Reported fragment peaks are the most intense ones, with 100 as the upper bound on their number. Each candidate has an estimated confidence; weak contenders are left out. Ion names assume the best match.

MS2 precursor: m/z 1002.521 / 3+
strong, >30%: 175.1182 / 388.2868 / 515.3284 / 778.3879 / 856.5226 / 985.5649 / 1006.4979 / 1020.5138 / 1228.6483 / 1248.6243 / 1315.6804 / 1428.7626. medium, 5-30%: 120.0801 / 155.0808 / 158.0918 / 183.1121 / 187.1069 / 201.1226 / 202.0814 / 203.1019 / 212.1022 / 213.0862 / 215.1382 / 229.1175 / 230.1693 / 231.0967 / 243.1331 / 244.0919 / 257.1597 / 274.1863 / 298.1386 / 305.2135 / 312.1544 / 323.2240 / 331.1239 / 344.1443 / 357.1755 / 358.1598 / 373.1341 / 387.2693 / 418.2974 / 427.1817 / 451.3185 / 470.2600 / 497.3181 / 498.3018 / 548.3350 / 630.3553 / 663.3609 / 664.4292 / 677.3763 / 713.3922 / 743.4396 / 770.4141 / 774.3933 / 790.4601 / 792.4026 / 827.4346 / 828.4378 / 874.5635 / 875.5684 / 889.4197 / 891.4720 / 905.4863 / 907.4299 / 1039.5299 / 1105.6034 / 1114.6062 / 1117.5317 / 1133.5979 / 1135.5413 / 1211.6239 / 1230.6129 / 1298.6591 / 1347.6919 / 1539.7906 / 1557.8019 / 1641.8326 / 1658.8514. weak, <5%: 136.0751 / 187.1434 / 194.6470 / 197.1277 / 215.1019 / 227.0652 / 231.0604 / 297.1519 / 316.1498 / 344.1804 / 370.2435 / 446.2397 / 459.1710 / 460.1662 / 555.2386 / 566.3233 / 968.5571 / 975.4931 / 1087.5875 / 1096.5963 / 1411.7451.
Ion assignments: y1 (175.1182), y2 (274.1863), y3 (387.2693), y4 (515.3284), y5 (630.3553), y6 (743.4396), y7 (856.5226), y8 (985.5649), y9 (1114.6062), y10 (1228.6483), y11 (1315.6804), y12 (1428.7626), y13 (1557.8019), y14 (1658.8514), b2 (243.1331), b3 (358.1598), b4 (790.4601), b5 (905.4863), b6 (1020.5138), b7 (1133.5979), b8 (1248.6243), b9 (1347.6919), y1-NH3 (158.0918), y2-NH3 (257.1597), y3-NH3 (370.2435), y4-H2O (497.3181), y4-NH3 (498.3018), y9-H2O (1096.5963), y10-NH3 (1211.6239), y11-NH3 (1298.6591), y12-NH3 (1411.7451), y13-H2O (1539.7906), y14-NH3 (1641.8326), b8-H2O (1230.6129), a2 (215.1382), a7 (1105.6034), VT-H2O internal (183.1121), DV-CO internal (187.1069), VT internal (201.1226), SN internal (202.0814), TE-CO internal (203.1019), TE-H2O internal (213.0862), DV internal (215.1019), DL internal (229.1175), DD internal (231.0604), TE internal (231.0967), NE internal (244.0919), DVT-H2O internal (298.1386), DVT internal (316.1498), SNE internal (331.1239), DDL internal (344.1443), TEL internal (344.1804), LDQ internal (357.1755), NEE internal (373.1341), DDLD internal (459.1710), SNEE internal (460.1662), LLDQ internal (470.2600), DK[+304.2071] internal (548.3350), DK[+304.2071]D internal (663.3609), EDK[+304.2071] internal (677.3763), DK[+304.2071]DD internal (778.3879), EDK[+304.2071]D internal (792.4026), cleaved tag (305.2135)
Best candidate: LEDK[+304.2071]DDLDVTELSNEELLDQLVR, 99%
Chemical formula: C122[13C]7H214N30[15N]2O49
Intensity explained: 74%
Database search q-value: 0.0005
Protein match: Lamina-associated polypeptide 2, isoforms alpha/zeta (Tmpo, Q61033)
Location: 103-125
Taxon: Mus musculus
Precursor neutral mass: 3004.541 Da

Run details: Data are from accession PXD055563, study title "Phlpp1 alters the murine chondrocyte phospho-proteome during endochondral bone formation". Organism(s): Mus musculus. Experimental condition: material: chondrocytes; extract: total protein (unenriched); fraction: 11. Protease for the digest: trypsin. The experiment used Orbitrap Fusion Lumos as its mass spectrometer.